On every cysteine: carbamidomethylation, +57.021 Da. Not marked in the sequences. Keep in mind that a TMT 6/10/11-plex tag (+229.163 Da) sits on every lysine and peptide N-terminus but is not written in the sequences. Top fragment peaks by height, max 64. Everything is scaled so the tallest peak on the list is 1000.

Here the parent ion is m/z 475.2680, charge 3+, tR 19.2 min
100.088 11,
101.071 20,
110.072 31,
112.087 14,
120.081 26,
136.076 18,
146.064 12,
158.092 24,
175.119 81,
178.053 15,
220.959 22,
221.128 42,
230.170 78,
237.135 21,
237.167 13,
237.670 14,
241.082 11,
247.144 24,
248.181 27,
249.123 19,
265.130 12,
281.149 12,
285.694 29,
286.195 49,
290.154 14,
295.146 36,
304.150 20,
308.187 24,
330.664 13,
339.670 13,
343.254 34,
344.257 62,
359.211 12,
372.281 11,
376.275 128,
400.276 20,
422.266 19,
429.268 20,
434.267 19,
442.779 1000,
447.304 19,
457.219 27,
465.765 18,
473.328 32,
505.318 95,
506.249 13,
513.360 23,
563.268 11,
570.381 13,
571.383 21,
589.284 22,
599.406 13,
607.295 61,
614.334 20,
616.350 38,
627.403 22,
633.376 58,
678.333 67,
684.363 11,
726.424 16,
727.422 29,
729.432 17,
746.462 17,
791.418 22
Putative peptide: EM(ox)TALQEK (confidence 0.99)
Formula: C55[13C]8H108N12[15N]2O20S
Calculated mass: 1422.7794 Da
Precursor error: +1.9 ppm
Bonds covered: 7 of 7
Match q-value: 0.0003
Neutral mass: 1422.782 Da
Residues the ladder does not order: none
Assignments:
100.088 11 ?,
101.071 20 Q immonium,
110.072 31 ?,
112.087 14 ?,
120.081 26 ?,
136.076 18 ?,
146.064 12 ?,
158.092 24 ?,
175.119 81 ?,
178.053 15 ?,
220.959 22 ?,
221.128 42 ?,
230.170 78 whole tag,
237.135 21 ?,
237.167 13 ?,
237.670 14 ?,
241.082 11 ?,
247.144 24 ?,
248.181 27 ?,
249.123 19 ?,
265.130 12 ?,
281.149 12 ?,
285.694 29 ?,
286.195 49 ?,
290.154 14 ?,
295.146 36 ?,
304.150 20 ?,
308.187 24 y3-H2O++,
330.664 13 ?,
339.670 13 ?,
343.254 34 ?,
344.257 62 ?,
359.211 12 b1,
372.281 11 ?,
376.275 128 y1,
400.276 20 ?,
422.266 19 ?,
429.268 20 ?,
434.267 19 ?,
442.779 1000 ?,
447.304 19 ?,
457.219 27 ?,
465.765 18 ?,
473.328 32 ?,
505.318 95 y2,
506.249 13 b2,
513.360 23 ?,
563.268 11 ?,
570.381 13 ?,
571.383 21 ?,
589.284 22 b3-H2O,
599.406 13 ?,
607.295 61 b3,
614.334 20 b4-CH4SO,
616.350 38 y3-NH3,
627.403 22 ?,
633.376 58 y3,
678.333 67 b4,
684.363 11 ?,
726.424 16 ?,
727.422 29 b5-CH4SO,
729.432 17 y4-NH3,
746.462 17 y4,
791.418 22 b5

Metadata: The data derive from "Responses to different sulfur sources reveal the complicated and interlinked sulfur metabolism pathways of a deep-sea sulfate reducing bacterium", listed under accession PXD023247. The biological source of the sample is Oceanidesulfovibrio marinus. Conditions of this sample: run type: fraction series; strain: CS1; material: cells. The proteins had been digested by trypsin. Acquired on Q Exactive Plus with HCD.